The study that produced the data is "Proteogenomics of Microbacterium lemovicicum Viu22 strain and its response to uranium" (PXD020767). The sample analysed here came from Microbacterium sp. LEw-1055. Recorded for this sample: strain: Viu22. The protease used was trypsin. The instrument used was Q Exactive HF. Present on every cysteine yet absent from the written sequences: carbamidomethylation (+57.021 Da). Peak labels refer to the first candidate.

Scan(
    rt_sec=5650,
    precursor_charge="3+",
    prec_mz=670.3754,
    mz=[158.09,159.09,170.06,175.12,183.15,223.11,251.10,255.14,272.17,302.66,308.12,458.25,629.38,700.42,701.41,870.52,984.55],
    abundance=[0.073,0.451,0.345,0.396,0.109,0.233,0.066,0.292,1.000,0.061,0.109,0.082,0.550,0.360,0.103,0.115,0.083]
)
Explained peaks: y1 = 175.12, y2 = 272.17, y5 = 629.38, y6 = 700.42, y8 = 870.52, y9 = 984.55, y1-NH3 = 158.09, y2-NH3 = 255.14, Imm-W = 159.09
Ranking:
1) WGALRPGTSVNGLAPLFPR (high, 90%)
PTMs: none; Chemical formula: C93H145N27O23; Intensity explained: 75%; Bonds covered: 6 of 18; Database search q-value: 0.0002; Order not shown by the fragments: W1-V10, G12-L13, P15-F17